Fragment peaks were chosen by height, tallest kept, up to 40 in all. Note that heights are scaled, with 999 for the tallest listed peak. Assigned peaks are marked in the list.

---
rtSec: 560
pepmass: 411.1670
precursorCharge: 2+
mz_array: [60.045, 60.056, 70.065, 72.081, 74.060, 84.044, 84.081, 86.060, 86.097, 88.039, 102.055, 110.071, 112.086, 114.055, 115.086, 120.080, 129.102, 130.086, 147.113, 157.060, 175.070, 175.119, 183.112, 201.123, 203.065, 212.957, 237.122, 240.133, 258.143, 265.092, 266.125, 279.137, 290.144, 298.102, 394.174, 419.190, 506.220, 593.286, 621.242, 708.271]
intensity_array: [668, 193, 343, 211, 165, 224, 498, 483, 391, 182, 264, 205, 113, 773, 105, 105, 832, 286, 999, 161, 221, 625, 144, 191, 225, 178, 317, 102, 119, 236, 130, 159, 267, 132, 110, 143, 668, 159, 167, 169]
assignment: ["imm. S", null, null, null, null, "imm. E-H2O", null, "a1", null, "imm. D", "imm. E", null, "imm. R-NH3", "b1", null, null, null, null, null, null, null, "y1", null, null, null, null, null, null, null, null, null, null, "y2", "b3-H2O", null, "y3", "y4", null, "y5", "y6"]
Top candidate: (+42.01)-ASDSEDR
Confidence: 99%
Other candidates: none found
Monoisotopic mass: 820.3199 Da; Error: -0.5 ppm; Intensity explained: 42%; Organism: Bos taurus; Residues whose order the peaks leave open: none

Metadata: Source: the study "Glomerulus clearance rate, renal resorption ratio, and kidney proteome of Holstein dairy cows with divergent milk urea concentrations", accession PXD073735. Material from Bos taurus was analysed. The sample: strain: German Holstein; material: kidney cortex and medulla; medium: total mixed ration, 15% crude protein. Peptides were produced with trypsin as the protease. The peptides were measured on Q Exactive HF.